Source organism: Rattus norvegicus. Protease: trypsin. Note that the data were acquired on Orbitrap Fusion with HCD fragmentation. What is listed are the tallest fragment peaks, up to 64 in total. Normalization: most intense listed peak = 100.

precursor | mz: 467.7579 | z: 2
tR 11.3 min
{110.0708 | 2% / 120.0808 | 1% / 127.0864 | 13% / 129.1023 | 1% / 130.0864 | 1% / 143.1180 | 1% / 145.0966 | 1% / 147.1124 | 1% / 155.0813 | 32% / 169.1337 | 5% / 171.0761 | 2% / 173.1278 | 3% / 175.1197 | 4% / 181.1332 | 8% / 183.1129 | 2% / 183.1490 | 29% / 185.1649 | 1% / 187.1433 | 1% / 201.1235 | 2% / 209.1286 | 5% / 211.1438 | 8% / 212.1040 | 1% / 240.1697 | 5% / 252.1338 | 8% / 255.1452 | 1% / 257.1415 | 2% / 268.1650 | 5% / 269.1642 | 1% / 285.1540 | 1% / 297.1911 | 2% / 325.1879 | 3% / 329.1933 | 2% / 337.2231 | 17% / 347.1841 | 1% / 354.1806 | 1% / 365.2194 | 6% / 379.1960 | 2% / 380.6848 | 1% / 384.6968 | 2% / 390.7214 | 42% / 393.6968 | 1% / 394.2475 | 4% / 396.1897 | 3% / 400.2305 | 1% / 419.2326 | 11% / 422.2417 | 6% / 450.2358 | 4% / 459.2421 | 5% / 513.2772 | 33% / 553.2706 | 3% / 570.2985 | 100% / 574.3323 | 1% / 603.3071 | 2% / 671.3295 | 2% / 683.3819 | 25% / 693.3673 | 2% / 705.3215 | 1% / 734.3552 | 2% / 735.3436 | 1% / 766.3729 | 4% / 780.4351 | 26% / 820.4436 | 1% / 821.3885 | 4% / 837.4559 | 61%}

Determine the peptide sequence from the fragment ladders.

Since the precursor at m/z 467.7579 has charge 2+, its neutral mass is 933.501 Da.

y-ion ladder, read starting at the C-terminus, from H2O plus a proton (19.018):
y1 175.1197: +156.1019 = R
y3 329.1933: +154.0736 = a gap (could be G + P, in either order)
y5 513.2772: +184.0839 = a gap (could be P + S, in either order)
y6 570.2985: +57.0213 = G
y8 780.4351: +210.1366 = a gap (could be L/I + P, in either order)
y9 837.4559: +57.0208 = G
What remains between the final y ion and the whole peptide (MH+)? 97.05 = P

Start at 1.007 (a proton) and follow the b series from the N-terminus:
b2 155.0813: +154.0740 = a gap (could be G + P, in either order)
b3 268.1650: +113.0837 = L/I
b4 365.2194: +97.0544 = P
b5 422.2417: +57.0223 = G

Result: PGLPG[184.0839][154.0736]R, incomplete where a mass is shown. Read L as L or I.

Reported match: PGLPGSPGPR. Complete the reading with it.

- SP: calculated 184.085, observed 184.0839
- GP: calculated 154.074, observed 154.0736
Its calculated mass is 933.503 Da, and the precursor gives 933.501.

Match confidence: near certain, 98%
Interpreted peaks: y1+ = 175.1197; y3+ = 329.1933; y5+ = 513.2772; y5++ = 257.1415; y6+ = 570.2985; y8+ = 780.4351; y8++ = 390.7214; y9+ = 837.4559; y9++ = 419.2326; b2+ = 155.0813; b3+ = 268.1650; b4+ = 365.2194; b5+ = 422.2417; y2-NH3+ = 255.1452; y6-NH3+ = 553.2706; a2+ = 127.0864; a3+ = 240.1697; a4+ = 337.2231; a5+ = 394.2475; precursor-NH3++ = 459.2421; LP-CO internal = 183.1490; LP internal = 211.1438; PGP internal = 252.1338; GLPG internal = 325.1879; PGSPG internal = 396.1897